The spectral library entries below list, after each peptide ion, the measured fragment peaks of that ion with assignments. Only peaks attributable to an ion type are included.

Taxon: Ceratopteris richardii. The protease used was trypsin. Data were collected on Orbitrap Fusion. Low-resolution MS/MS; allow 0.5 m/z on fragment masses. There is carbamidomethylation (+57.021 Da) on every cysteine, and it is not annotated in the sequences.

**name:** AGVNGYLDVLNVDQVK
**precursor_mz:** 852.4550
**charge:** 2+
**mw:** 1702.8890
Peak m/z	Relative	label
489.24	27	y4
545.15	15	b6-17
647.26	21	a7
658.19	31	b7-17
702.24	96	y6
703.28	25	y6 iso1
790.14	30	b8
815.30	99	y7
816.38	53	y7 iso1
914.22	25	y8
1002.28	67	b10
1029.34	68	y9
1116.35	22	b11
1142.40	100	y10
1143.32	60	y10 iso1
1215.37	41	b12
1216.39	20	b12 iso1
1305.52	29	y11
1306.44	16	y11 iso1
1362.53	24	y12
1363.36	20	y12 iso1
$$$$
P(correct): 99%

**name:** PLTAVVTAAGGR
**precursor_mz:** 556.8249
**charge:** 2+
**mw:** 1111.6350
Peak m/z	Relative	label
211.12	6	b2
289.25	10	y3
360.26	8	y4
365.09	9	b4-18
431.20	7	y5
482.21	15	b5
532.36	19	y6
533.33	6	y6 iso1
547.68	100	parent-18^2+
631.31	42	y7
632.37	10	y7 iso1
682.50	8	b7
730.35	12	y8
731.41	5	y8 iso1
753.46	5	b8
801.42	10	y9
824.54	7	b9
902.46	35	y10
903.53	6	y10 iso1
$$$$
P(correct): 99%

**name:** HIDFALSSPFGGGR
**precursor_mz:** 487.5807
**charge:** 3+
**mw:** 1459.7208
Peak m/z	Relative	label
289.15	2	y3
295.80	26	y6^2+
383.64	10	b7-18^2+
427.09	48	b8-18^2+
475.76	100	b9-18^2+
584.25	5	b5
590.27	44	y6
591.30	14	y6 iso1
677.36	8	y7
678.24	2	y7 iso1
697.40	6	b6
$$$$
P(correct): 98%